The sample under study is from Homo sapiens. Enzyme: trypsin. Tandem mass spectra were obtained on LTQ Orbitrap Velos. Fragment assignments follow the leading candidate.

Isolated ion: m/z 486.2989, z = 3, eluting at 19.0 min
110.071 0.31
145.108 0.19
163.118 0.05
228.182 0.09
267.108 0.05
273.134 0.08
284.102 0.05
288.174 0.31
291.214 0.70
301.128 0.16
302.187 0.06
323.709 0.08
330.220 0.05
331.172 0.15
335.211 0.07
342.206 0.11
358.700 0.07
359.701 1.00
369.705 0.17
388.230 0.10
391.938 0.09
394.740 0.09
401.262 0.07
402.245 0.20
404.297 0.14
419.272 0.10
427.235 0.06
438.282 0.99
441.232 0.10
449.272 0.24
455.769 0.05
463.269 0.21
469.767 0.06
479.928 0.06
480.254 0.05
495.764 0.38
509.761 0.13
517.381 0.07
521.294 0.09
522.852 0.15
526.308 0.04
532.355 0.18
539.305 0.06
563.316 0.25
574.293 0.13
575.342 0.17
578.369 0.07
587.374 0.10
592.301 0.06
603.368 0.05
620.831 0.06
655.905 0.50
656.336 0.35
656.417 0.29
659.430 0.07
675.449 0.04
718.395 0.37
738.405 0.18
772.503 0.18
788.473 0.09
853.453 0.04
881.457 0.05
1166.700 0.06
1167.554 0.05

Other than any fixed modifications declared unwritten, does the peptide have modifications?
Yes. To report: an iTRAQ 4-plex tag on the N-terminus, an iTRAQ 4-plex tag on K1 and an iTRAQ 4-plex tag on K8.

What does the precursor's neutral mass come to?
Take the m/z, subtract 1.00728, multiply what remains by 3, and you get 1455.875 Da.

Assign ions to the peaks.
{"y1": 291.214, "y2": 419.272, "y3": 532.355, "y4++": 335.211, "b3": 659.430, "b3++": 330.220, "b4": 788.473, "b4++": 394.740, "b5++": 463.269, "y2-H2O": 401.262, "y2-NH3": 402.245, "Imm-H": 110.071, "intact tag": 145.108}

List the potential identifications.
1) (itraq4)-K(itraq4)LEEHLQK(itraq4): high
Apparently also in the isolation window: (itraq4)-ADK(itraq4)DYHFK(itraq4) [z=3] - b2 331.172, y2 438.282, y3 575.342, b3 603.368, b4 718.395, y4 738.405, b5 881.457